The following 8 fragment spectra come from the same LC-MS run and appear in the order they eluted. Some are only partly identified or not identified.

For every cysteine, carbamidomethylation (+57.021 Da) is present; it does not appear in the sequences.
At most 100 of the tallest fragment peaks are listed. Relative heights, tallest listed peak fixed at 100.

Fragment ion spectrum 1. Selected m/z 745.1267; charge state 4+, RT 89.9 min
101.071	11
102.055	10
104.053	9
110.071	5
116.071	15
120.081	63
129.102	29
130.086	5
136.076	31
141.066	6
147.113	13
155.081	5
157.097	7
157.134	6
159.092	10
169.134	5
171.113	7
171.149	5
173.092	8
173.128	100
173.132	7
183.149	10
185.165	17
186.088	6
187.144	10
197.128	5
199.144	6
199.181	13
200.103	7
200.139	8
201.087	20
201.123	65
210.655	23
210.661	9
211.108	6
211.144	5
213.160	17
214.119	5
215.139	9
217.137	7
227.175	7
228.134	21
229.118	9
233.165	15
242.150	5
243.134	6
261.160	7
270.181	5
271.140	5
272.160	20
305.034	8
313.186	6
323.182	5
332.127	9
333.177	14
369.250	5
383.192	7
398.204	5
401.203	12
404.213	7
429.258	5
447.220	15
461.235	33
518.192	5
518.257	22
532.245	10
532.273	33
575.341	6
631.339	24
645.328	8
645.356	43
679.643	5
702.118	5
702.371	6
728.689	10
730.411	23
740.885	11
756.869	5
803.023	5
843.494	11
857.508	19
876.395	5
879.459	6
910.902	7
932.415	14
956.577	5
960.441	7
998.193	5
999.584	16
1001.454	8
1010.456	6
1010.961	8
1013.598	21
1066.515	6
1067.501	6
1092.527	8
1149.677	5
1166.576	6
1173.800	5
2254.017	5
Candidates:
- TVAEM[Oxidation]IDAFADARDDQNVGVIVLAGAGDK | probable
Peaks accounted for: 147.113 -> y1 | 447.220 -> y5 | 518.257 -> y6 | 631.339 -> y7 | 730.411 -> y8 | 843.494 -> y9 | 999.584 -> y11 | 201.123 -> b2 | 272.160 -> b3 | 401.203 -> b4 | 129.102 -> y1-H2O | 130.086 -> y1-NH3 | 383.192 -> b4-H2O | 173.128 -> a2 | 186.088 -> GAG internal | 200.103 -> AGA internal | 242.150 -> LAG internal | 270.181 -> GVI internal | 271.140 -> NVG internal | 313.186 -> LAGA internal | 369.250 -> VGVI internal | 101.071 -> immonium Q | 102.055 -> immonium E | 104.053 -> immonium M | 120.081 -> immonium F

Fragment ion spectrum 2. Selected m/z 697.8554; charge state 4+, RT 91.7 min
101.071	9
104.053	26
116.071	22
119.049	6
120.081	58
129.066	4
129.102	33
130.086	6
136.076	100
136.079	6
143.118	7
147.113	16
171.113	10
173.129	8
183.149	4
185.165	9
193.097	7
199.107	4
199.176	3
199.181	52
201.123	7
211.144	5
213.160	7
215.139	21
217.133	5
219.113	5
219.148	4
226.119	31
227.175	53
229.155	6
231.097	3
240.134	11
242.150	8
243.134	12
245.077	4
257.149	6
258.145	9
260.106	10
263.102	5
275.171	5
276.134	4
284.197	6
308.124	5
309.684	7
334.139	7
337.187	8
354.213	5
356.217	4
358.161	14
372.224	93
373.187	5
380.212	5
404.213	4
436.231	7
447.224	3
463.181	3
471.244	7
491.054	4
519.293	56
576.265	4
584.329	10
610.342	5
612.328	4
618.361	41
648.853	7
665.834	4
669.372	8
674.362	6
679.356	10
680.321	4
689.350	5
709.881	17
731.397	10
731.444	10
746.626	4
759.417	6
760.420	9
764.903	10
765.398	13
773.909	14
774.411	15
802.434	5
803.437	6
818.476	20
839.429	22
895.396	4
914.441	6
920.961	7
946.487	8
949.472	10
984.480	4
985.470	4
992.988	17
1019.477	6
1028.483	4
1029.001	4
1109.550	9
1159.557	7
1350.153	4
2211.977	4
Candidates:
- ILLEDFASGYM[Oxidation]QAEKEESLVFPQK | secure
Peaks accounted for: 147.113 -> y1 | 275.171 -> y2 | 372.224 -> y3 | 519.293 -> y4 | 618.361 -> y5 | 309.684 -> y5++ | 731.444 -> y6 | 818.476 -> y7 | 227.175 -> b2 | 584.329 -> b5 | 731.397 -> b6 | 802.434 -> b7 | 946.487 -> b9 | 1109.550 -> b10 | 129.102 -> y1-H2O | 130.086 -> y1-NH3 | 258.145 -> y2-NH3 | 354.213 -> y3-H2O | 985.470 -> y17-NH3++ | 199.181 -> a2 | 173.129 -> SL-CO internal | 185.165 -> LV-CO internal | 201.123 -> SL internal | 213.160 -> LV internal | 215.139 -> LE-CO internal | 219.113 -> FA internal | 226.119 -> PQ internal | 243.134 -> LE internal | 245.077 -> ED internal | 263.102 -> DF internal | 308.124 -> SGY internal | 334.139 -> DFA internal | 356.217 -> LLE internal | 358.161 -> LED internal | 373.187 -> FPQ internal | 463.181 -> EDFA internal | 471.244 -> LLED internal | 101.071 -> immonium Q | 104.053 -> immonium M | 120.081 -> immonium F | 136.076 -> immonium Y

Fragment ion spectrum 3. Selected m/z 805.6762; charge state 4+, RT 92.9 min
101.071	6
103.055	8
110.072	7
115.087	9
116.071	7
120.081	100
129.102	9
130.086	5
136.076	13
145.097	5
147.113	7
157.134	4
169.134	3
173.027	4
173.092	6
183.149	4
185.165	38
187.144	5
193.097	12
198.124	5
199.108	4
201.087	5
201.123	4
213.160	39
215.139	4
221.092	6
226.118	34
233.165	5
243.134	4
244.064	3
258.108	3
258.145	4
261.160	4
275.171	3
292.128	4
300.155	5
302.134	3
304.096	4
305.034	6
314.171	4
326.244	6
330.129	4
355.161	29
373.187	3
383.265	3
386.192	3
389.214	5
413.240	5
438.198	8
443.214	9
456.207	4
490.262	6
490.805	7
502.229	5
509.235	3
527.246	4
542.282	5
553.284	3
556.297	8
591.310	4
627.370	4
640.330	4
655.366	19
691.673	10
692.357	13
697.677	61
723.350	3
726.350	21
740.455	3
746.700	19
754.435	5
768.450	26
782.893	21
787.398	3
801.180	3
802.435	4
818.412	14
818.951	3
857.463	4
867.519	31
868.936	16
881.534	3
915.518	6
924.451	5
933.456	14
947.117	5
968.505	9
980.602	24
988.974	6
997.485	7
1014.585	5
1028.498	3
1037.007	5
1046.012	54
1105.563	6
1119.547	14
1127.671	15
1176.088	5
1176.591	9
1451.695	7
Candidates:
- LVLGEELVIFP[Oxidation]QETAIGSMAHYITTTNQK | secure
Peaks accounted for: 147.113 -> y1 | 275.171 -> y2 | 389.214 -> y3 | 490.262 -> y4 | 591.310 -> y5 | 692.357 -> y6 | 968.505 -> y8 | 1105.563 -> y9 | 553.284 -> y9++ | 1176.591 -> y10 | 1451.695 -> y13 | 726.350 -> y13++ | 782.893 -> y14++ | 818.412 -> y15++ | 868.936 -> y16++ | 933.456 -> y17++ | 997.485 -> y18++ | 213.160 -> b2 | 326.244 -> b3 | 383.265 -> b4 | 754.435 -> b7 | 129.102 -> y1-H2O | 130.086 -> y1-NH3 | 258.145 -> y2-NH3 | 924.451 -> y17-H2O++ | 988.974 -> y18-NH3++ | 185.165 -> a2 | 300.155 -> LGE internal | 302.134 -> ETA internal | 101.071 -> immonium Q | 110.072 -> immonium H | 120.081 -> immonium F | 136.076 -> immonium Y

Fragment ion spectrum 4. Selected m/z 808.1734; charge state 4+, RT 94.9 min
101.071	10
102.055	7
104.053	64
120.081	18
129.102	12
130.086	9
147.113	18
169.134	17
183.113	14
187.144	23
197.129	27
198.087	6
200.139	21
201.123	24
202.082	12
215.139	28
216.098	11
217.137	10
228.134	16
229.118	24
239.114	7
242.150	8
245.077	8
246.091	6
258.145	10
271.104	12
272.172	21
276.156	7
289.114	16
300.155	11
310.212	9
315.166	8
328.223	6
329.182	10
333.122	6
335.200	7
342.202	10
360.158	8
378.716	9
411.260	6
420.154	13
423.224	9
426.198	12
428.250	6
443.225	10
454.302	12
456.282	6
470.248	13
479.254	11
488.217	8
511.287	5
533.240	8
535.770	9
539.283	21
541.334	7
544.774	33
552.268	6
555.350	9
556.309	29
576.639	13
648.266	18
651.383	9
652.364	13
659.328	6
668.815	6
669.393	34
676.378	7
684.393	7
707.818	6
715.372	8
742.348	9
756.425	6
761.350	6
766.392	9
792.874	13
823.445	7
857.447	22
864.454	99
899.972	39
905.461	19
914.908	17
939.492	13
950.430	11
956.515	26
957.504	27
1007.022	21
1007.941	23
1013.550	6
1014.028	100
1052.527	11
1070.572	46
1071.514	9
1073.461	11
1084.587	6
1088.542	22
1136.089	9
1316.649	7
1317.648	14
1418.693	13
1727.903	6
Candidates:
- QVSQLISSNM[Oxidation]IDLAPVITHQFPLEEFEK | probable
Peaks accounted for: 147.113 -> y1 | 276.156 -> y2 | 423.224 -> y3 | 552.268 -> y4 | 857.447 -> y14++ | 1007.022 -> y17++ | 228.134 -> b2 | 315.166 -> b3 | 443.225 -> b4 | 556.309 -> b5 | 669.393 -> b6 | 756.425 -> b7 | 957.504 -> b9 | 129.102 -> y1-H2O | 130.086 -> y1-NH3 | 258.145 -> y2-H2O | 426.198 -> b4-NH3 | 539.283 -> b5-NH3 | 651.383 -> b6-H2O | 652.364 -> b6-NH3 | 939.492 -> b9-H2O | 101.071 -> a1 | 200.139 -> a2 | 271.104 -> SSN-H2O internal | 289.114 -> SSN internal | 300.155 -> DLA internal | 310.212 -> PVI internal | 329.182 -> SQL internal | 342.202 -> IDL internal | 411.260 -> PVIT internal | 428.250 -> VSQL internal | 676.378 -> PVITHQ internal | 102.055 -> immonium E | 104.053 -> immonium M | 120.081 -> immonium F

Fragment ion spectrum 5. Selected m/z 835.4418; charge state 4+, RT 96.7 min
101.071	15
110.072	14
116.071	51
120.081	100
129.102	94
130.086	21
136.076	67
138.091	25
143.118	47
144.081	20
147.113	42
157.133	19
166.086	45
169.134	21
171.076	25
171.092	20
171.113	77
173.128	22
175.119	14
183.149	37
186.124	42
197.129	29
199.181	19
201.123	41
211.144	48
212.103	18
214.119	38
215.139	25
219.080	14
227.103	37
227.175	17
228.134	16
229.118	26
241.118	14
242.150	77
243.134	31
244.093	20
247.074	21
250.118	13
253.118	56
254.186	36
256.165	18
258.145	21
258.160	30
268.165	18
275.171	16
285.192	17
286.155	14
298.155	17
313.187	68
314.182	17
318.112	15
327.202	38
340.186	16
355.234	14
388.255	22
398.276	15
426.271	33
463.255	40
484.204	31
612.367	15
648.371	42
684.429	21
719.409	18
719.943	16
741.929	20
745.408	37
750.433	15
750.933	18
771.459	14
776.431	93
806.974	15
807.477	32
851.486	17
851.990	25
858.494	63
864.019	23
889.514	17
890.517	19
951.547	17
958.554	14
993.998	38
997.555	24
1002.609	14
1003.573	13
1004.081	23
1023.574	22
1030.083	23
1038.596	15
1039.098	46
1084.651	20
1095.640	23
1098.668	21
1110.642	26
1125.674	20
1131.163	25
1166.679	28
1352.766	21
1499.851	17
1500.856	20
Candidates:
- KLTDIISPELIEPNLSGETSDDIIDELIQK | probable
Peaks accounted for: 147.113 -> y1 | 275.171 -> y2 | 138.091 -> y2++ | 388.255 -> y3 | 745.408 -> y6 | 858.494 -> y7 | 993.998 -> y18++ | 684.429 -> b6 | 771.459 -> b7 | 997.555 -> b9 | 1110.642 -> b10 | 612.367 -> b11++ | 1352.766 -> b12 | 129.102 -> y1-H2O | 130.086 -> y1-NH3 | 258.145 -> y2-NH3 | 851.486 -> b8-NH3 | 101.071 -> immonium Q

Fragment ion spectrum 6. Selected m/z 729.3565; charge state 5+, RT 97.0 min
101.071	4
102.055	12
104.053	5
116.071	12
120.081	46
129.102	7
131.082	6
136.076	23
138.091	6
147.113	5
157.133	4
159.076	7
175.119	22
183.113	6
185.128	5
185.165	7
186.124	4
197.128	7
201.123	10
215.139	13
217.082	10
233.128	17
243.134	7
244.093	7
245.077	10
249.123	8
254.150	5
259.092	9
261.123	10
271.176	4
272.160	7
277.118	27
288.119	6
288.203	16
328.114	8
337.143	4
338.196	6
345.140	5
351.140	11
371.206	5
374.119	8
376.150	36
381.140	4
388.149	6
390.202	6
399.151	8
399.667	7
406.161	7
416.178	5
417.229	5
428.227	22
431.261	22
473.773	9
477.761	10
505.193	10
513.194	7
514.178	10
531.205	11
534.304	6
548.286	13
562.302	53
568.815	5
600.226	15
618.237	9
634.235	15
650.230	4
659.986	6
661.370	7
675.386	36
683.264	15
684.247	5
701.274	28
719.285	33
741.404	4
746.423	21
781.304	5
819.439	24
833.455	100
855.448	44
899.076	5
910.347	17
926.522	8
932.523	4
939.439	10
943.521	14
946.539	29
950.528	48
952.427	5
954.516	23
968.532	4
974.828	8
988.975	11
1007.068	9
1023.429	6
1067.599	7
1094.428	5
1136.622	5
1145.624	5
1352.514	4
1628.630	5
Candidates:
- QDTADSTP[Oxidation]YDEEFEIPYRPNLNVISALMEIR | favoured
- QDTADSTPYDEEFEIP[Oxidation]YRPNLNVISALMEIR | outside chance
- QDTADSTPYDEEFEIPYRP[Oxidation]NLNVISALMEIR | outside chance
The peaks do not settle the modification site.
Peaks accounted for (best match): 175.119 -> y1 | 288.203 -> y2 | 548.286 -> y4 | 661.370 -> y5 | 819.439 -> y7 | 932.523 -> y8 | 1145.624 -> y10 | 943.521 -> y16++ | 244.093 -> b2 | 345.140 -> b3 | 416.178 -> b4 | 531.205 -> b5 | 618.237 -> b6 | 719.285 -> b7 | 271.176 -> y2-NH3 | 328.114 -> b3-NH3 | 399.151 -> b4-NH3 | 513.194 -> b5-H2O | 514.178 -> b5-NH3 | 600.226 -> b6-H2O | 701.274 -> b7-H2O | 101.071 -> a1 | 254.150 -> ISA-H2O internal | 272.160 -> ISA internal | 288.119 -> DTA internal | 374.119 -> DEE internal | 388.149 -> EEF-H2O internal | 390.202 -> FEI internal | 406.161 -> EEF internal | 650.230 -> P[Oxidation]YDEE internal | 741.404 -> PYRPNL internal | 102.055 -> immonium E | 104.053 -> immonium M | 120.081 -> immonium F | 136.076 -> immonium Y

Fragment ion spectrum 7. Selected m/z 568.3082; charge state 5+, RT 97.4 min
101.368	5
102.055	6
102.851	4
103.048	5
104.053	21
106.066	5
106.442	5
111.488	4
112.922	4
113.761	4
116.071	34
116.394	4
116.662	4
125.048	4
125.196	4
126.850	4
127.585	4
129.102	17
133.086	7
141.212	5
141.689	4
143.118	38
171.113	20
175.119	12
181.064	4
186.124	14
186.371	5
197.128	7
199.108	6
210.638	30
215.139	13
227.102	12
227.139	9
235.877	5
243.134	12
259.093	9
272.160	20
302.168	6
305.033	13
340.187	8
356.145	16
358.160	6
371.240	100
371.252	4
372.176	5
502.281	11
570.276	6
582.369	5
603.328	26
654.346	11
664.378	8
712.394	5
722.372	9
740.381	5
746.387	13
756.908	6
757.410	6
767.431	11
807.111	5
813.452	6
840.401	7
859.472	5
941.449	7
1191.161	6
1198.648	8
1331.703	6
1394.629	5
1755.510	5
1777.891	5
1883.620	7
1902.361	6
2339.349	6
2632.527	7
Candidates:
- GLTPEEILEEVLGEKP[Oxidation]EILETMPVR | favoured
- GLTPEEILEEVLGEKPEILETM[Oxidation]PVR | outside chance
The peaks do not settle the modification site.
Peaks accounted for (best match): 175.119 -> y1 | 371.240 -> y3 | 186.124 -> y3++ | 502.281 -> y4 | 603.328 -> y5 | 302.168 -> y5++ | 171.113 -> b2 | 272.160 -> b3 | 740.381 -> b7 | 243.134 -> y4-NH3++ | 722.372 -> b7-H2O | 143.118 -> a2 | 356.145 -> PEE internal | 358.160 -> EEV internal | 372.176 -> EEI internal | 102.055 -> immonium E | 104.053 -> immonium M

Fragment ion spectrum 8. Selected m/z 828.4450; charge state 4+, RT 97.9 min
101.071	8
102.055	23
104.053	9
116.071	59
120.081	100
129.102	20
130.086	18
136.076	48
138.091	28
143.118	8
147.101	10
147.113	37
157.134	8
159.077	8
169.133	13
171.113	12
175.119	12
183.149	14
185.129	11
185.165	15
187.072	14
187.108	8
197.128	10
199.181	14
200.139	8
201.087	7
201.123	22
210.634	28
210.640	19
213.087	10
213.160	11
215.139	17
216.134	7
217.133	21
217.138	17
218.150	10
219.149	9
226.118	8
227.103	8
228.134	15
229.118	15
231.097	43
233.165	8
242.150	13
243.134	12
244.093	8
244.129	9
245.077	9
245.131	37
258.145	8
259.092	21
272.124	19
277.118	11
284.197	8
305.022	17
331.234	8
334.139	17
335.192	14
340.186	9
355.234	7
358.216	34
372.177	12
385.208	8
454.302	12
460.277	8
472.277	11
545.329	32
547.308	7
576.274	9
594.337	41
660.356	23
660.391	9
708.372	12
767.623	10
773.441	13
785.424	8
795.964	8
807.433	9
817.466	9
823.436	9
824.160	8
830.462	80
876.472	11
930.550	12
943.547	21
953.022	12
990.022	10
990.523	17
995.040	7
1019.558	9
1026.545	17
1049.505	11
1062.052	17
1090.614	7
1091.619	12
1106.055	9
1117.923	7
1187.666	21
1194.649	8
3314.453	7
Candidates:
- LMLIQAFLSKPDM[Oxidation]YVIDEPFIGLDPISTK | probable
Peaks accounted for: 147.113 -> y1 | 335.192 -> y3 | 545.329 -> y5 | 660.356 -> y6 | 773.441 -> y7 | 830.462 -> y8 | 943.547 -> y9 | 472.277 -> y9++ | 1090.614 -> y10 | 1187.666 -> y11 | 594.337 -> y11++ | 245.131 -> b2 | 358.216 -> b3 | 817.466 -> b7 | 930.550 -> b8 | 129.102 -> y1-H2O | 130.086 -> y1-NH3 | 116.071 -> y2-NH3++ | 217.138 -> a2 | 143.118 -> IG-CO internal | 171.113 -> IG internal | 185.165 -> VI-CO internal | 201.123 -> LS internal | 213.087 -> PD internal | 213.160 -> VI internal | 216.134 -> SK internal | 227.103 -> EP internal | 229.118 -> ID internal | 242.150 -> IQ internal | 245.077 -> DE internal | 284.197 -> IGL internal | 355.234 -> LIQ internal | 101.071 -> immonium Q | 102.055 -> immonium E | 104.053 -> immonium M | 120.081 -> immonium F | 136.076 -> immonium Y

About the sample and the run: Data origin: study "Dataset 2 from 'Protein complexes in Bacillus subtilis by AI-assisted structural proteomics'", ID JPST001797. The sample was prepared from Bacillus subtilis subsp. subtilis str. 168. Whole-cell crosslinking mass spectrometry maps protein-protein interactions in Bacillus subtilis. Cells were crosslinked in suspension with the cleavable crosslinker DSSO, lysed, and this dataset covers the cell debris (insoluble) proteome, digested, enriched and fractionated by strong cation exchange and peptide size exclusion chromatography. Interactions were used to validate AlphaFold-Multimer structural models. Digested with trypsin. The instrument was Q Exactive HF.